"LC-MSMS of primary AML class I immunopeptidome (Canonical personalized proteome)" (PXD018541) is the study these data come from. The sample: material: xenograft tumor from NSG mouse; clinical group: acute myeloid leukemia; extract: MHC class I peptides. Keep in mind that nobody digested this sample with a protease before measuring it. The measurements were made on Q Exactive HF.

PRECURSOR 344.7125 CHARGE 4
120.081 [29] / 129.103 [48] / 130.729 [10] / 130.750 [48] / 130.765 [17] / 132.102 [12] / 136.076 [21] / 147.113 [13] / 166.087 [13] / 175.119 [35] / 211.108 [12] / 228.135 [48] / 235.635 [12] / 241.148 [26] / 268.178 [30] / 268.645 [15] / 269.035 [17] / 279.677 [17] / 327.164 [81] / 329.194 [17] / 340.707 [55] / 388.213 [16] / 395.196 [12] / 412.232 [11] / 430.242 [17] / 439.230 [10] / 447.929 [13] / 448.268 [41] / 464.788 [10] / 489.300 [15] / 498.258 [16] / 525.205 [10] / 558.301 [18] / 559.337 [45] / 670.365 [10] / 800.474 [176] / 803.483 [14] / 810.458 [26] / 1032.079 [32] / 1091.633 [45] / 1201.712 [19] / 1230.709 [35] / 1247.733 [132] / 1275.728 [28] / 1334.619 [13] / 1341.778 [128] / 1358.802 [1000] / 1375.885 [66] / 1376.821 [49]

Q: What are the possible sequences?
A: KRYKIENIRR
ID confidence: confident, 99%
Other candidates: none in contention

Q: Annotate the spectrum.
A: immonium Y 136.076, y1 175.119, b2-NH3 268.178, y4^2 279.677, b3 448.268, y7^2 464.788, b4-NH3 559.337, y5-NH3 670.365, y6 800.474, y8 1091.633, b9 1201.712, y9-NH3 1230.709, y9 1247.733

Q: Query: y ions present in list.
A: y1, y4, y6, y7, y8 and y9.

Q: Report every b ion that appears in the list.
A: b3 and b9.

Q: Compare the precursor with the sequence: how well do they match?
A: Compared with the calculated m/z (344.7125), the error amounts to +0.1 ppm.

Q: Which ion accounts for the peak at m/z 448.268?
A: For m/z 448.268, the assignment is b3: the first 3 residues (KRY), charge 1+.